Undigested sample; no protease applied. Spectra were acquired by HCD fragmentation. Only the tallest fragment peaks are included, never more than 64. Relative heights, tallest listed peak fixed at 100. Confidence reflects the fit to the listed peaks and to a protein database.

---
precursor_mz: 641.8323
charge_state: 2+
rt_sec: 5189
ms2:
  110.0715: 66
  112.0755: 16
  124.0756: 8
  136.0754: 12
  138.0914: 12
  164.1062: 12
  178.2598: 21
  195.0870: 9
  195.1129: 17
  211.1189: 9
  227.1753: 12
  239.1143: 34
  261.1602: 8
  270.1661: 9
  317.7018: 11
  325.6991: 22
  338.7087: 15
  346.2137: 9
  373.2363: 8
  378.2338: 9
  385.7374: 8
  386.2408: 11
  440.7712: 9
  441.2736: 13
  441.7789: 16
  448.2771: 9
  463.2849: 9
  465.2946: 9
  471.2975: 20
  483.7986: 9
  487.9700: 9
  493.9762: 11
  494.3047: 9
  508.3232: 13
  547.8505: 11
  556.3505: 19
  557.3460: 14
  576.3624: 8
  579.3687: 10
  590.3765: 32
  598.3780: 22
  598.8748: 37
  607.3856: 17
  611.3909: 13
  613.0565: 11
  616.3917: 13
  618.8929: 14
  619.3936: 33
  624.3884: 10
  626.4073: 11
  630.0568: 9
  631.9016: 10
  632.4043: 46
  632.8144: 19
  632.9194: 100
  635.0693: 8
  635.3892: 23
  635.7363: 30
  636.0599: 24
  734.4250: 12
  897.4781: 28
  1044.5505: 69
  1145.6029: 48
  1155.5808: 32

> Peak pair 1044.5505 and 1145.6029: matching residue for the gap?
Gap: 101.0524 | Match: threonine (T) | Residue mass: 101.0477

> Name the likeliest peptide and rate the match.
{"HTFYDFIIAR": 0.99}

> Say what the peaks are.
y5+ at 619.3936, y6+ at 734.4250, y7+ at 897.4781, y8+ at 1044.5505, y9+ at 1145.6029, b2+ at 239.1143, a2+ at 211.1189, immonium H at 110.0715, immonium Y at 136.0754

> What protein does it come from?
Protein FAM50B (FAM50B, Q9Y247), residues 248 to 257.

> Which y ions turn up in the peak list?
y5, y6, y7, y8 and y9.

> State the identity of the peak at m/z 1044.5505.
Identity of m/z 1044.5505: y8+ - the last 8 residues (FYDFIIAR), charge 1+.